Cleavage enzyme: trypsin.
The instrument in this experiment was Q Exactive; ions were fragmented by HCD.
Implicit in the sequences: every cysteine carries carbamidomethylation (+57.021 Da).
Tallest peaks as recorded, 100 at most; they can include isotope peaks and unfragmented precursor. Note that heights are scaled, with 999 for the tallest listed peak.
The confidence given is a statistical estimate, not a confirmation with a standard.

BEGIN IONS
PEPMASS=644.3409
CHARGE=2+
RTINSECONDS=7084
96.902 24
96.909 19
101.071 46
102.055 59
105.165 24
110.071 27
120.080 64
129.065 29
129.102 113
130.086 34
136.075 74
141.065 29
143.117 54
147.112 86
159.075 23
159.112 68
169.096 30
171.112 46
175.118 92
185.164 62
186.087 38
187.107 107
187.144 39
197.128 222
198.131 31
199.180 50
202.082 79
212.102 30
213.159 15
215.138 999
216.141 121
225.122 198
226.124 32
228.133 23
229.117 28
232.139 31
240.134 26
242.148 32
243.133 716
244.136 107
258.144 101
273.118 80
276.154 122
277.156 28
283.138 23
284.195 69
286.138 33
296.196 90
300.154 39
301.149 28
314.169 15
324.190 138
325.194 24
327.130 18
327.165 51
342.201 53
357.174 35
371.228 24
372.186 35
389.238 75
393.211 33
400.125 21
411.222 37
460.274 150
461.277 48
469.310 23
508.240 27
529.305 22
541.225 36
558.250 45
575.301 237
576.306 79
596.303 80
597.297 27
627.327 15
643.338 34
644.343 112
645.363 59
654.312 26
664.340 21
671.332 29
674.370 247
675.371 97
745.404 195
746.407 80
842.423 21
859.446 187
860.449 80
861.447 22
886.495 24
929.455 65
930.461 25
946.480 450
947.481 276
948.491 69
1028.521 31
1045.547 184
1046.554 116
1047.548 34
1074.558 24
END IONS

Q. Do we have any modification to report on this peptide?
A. None to report.

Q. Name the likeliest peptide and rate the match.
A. ELVSNAVDAIEK
Confidence: 99%
Runners-up: nothing close

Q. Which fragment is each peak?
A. 215.14 a(2); 243.13 b(2); 946.48 y(9); 947.48 y(9) iso1; 674.37 y(6); 575.30 y(5); 225.12 b(2)-18; 745.40 y(7); 859.45 y(8); 1045.55 y(10); 460.27 y(4); 324.19 b(3)-18; 276.15 y(2); 216.14 a(2) iso1; 1046.55 y(10) iso1; 129.10 y(1)-18; 644.34 precursor^2; 244.14 b(2) iso1; 187.11 internal VS; 258.14 y(2)-18; 675.37 y(6) iso1; 147.11 y(1); 860.45 y(8) iso1; 596.30 b(6)-18; 273.12 internal SNA; 746.41 y(7) iso1; 576.31 y(5) iso1; 202.08 internal SN; 389.24 y(3); 948.49 y(9) iso2; 159.11 internal VS-28; 929.46 y(9)-17; 185.16 internal LV-28; 102.06 a(1); 143.12 internal AV-28; 342.20 b(3); 461.28 y(4) iso1; 171.11 internal AV; 300.15 internal DAI; 186.09 internal NA; 411.22 b(4)-18; 357.17 internal AVDA; 372.19 internal VSNA; 130.09 y(1)-17; 286.14 internal AVD; 226.12 b(2)-18 iso1; 1028.52 y(10)-17; 169.10 internal VS-18; 277.16 y(2) iso1; 301.15 internal VSN; 930.46 y(9)-17 iso1; 325.19 b(3)-18 iso1; 371.23 y(3)-18; 283.14 internal VSN-18; 861.45 y(8) iso2; 842.42 y(8)-17; 314.17 internal AIE; 213.16 internal LV

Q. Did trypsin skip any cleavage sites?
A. None.